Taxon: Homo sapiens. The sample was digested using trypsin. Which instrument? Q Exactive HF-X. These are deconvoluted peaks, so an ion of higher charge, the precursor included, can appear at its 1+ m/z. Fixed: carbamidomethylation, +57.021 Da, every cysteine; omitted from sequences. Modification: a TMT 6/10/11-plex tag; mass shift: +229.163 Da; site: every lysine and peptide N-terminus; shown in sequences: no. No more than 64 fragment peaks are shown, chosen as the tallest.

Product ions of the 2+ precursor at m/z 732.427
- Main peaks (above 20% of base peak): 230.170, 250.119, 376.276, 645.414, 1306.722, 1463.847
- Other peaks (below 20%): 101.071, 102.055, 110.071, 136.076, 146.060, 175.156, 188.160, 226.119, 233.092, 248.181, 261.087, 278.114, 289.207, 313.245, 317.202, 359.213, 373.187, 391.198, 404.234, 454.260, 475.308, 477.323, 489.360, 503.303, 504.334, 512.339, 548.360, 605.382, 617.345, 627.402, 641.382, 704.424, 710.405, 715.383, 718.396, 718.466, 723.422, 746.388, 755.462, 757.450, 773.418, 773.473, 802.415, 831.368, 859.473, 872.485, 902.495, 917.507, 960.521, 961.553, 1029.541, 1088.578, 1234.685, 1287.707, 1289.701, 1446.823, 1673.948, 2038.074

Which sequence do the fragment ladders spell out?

A neutral mass of 1462.839 Da follows from the precursor at m/z 732.427 with charge 2+.

y ladder (C-terminus first), start = water + proton (19.018):
y1 376.276: +357.258 = K(+229.16)
y2 504.334: +128.058 = Q
y3 605.382: +101.048 = T
y4 718.466: +113.084 = L/I
y6 961.553: +243.087 = a mass that would fit D + Q, or E + N, or G + W
Final y -> MH+: 502.29 = a mass that would fit C(+57.02) + L/I, or S + W, after taking off the terminal +229.16

Series: b; read from: N-terminus; start: a proton (1.007):
b1 317.202: +316.195 = S with the terminal +229.16
b2 404.234: +87.032 = S
b3 503.303: +99.069 = V
b4 617.345: +114.042 = N
b5 746.388: +129.043 = E
b6 859.473: +113.085 = L/I
b7 960.521: +101.048 = T
b8 1088.578: +128.057 = Q
Final b -> MH+ less water: 357.26 = K(+229.16)

The matched sequence, SSVNELTQK, has a theoretical mass of 1462.840 Da. Caveat: nothing in these steps tells L from I.

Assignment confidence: 0.99
Ions assigned: immonium Q = 101.071, immonium E = 102.055, tag ion = 230.170, a1 = 289.207, b1 = 317.202, y1 = 376.276, b2 = 404.234, a3 = 475.308, b3 = 503.303, y2 = 504.334, y3 = 605.382, b4 = 617.345, a5 = 718.396, y4 = 718.466, precursor-H2O++ = 723.422, b5 = 746.388, b6 = 859.473, b7 = 960.521, y6 = 961.553, b8 = 1088.578, precursor = 1463.847